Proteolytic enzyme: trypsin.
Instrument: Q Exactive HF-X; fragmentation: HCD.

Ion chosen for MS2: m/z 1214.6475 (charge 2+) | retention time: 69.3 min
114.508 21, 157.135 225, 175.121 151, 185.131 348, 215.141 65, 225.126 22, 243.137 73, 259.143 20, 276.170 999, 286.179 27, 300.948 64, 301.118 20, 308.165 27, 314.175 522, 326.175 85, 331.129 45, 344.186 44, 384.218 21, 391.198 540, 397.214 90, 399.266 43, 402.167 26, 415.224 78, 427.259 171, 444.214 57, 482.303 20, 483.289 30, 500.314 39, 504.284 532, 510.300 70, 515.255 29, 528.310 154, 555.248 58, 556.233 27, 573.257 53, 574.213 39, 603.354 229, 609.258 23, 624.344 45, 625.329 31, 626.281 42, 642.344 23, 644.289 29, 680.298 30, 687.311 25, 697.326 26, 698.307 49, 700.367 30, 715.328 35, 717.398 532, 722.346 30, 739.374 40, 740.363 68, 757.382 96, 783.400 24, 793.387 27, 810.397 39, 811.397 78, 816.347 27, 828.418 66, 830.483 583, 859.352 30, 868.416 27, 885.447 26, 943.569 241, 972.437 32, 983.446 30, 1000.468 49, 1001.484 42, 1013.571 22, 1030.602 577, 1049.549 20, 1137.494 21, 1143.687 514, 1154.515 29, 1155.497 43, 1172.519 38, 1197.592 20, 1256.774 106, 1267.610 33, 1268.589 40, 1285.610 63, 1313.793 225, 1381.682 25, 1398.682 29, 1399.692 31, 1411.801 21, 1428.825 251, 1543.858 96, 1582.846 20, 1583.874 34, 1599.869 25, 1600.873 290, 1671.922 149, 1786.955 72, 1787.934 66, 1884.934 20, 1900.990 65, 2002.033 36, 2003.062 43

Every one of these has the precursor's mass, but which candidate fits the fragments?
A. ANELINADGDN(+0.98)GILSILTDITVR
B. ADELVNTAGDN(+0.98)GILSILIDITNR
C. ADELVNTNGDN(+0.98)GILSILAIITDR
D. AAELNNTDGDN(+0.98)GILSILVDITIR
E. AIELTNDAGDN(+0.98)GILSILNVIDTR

The peptide is AIELTNDAGDN(+0.98)GILSILNVIDTR (E). Matched b and y ion counts: 2 for A, 3 for B, 5 for C, 2 for D and 29 for E.

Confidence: 0.99
Peak labels: 157.135 (a2); 175.121 (y1); 185.131 (b2); 215.141 (internal-LT); 225.126 (internal-IE-18); 243.137 (internal-IE); 259.143 (y2-17); 276.170 (y2); 286.179 (a3); 301.118 (internal-NDA); 314.175 (b3); 326.175 (internal-ELT-18); 331.129 (internal-TND); 344.186 (internal-ELT); 391.198 (y3); 399.266 (a4); 402.167 (internal-TNDA); 427.259 (b4); 444.214 (internal-LTND); 500.314 (a5); 504.284 (y4); 510.300 (b5-18); 528.310 (b5); 603.354 (y5); 624.344 (b6-18); 625.329 (b6-17); 700.367 (y6-17); 717.398 (y6); 739.374 (b7-18); 757.382 (b7); 811.397 (b8-17); 828.418 (b8); 830.483 (y7); 868.416 (b9-17); 885.447 (b9); 943.569 (y8); 983.446 (b10-17); 1000.468 (b10); 1013.571 (y9-17); 1030.602 (y9); 1049.549 (y20-17^2+); 1143.687 (y10); 1154.515 (b12-18); 1155.497 (b12-17); 1172.519 (b12); 1256.774 (y11); 1268.589 (b13-17); 1285.610 (b13); 1313.793 (y12); 1398.682 (b14); 1399.692 (b14 M+1); 1411.801 (y13-17); 1428.825 (y13); 1543.858 (y14); 1600.873 (y15); 1671.922 (y16); 1786.955 (y17); 1900.990 (y18); 2002.033 (y19)